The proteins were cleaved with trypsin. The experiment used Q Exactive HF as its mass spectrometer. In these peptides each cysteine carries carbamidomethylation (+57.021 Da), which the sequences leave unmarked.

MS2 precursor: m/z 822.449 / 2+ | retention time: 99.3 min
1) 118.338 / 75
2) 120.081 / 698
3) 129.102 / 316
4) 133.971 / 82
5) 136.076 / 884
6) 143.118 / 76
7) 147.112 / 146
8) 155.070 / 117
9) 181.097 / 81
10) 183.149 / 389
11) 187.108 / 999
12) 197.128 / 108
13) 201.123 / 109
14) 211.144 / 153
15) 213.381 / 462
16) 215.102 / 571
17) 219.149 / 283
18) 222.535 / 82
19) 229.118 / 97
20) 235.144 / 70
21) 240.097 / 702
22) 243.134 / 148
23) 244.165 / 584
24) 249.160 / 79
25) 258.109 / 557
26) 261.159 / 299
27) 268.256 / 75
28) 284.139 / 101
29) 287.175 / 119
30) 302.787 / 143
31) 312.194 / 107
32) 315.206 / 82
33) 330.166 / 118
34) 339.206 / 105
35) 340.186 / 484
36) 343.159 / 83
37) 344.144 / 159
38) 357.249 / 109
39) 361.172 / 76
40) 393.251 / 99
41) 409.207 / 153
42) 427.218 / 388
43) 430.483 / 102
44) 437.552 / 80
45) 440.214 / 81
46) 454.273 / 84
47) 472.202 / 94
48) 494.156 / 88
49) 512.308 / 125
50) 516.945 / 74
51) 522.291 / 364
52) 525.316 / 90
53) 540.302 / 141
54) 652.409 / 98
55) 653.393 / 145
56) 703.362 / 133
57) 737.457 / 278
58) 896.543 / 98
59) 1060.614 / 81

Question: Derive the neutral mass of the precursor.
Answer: Computed: 1642.883 Da. Method: (m/z − 1.00728) × 2.

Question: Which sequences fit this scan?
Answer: DVEQIYPIESIIPK, high

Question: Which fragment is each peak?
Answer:
* 147.112 = y1
* 244.165 = y2
* 357.249 = y3
* 896.543 = y8
* 215.102 = b2
* 344.144 = b3
* 472.202 = b4
* 129.102 = y1-H2O
* 187.108 = a2
* 330.166 = IES internal
* 340.186 = PIE internal
* 427.218 = PIES internal
* 540.302 = PIESI internal
* 136.076 = Y immonium

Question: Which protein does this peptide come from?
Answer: DNA-directed RNA polymerase I subunit RPA49 (RPA49, Q01080), residues 197 to 210.

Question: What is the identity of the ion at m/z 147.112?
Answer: The m/z 147.112 peak is y1, meaning the last residue (K), charge 1+.

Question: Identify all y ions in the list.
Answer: y1, y2, y3 and y8.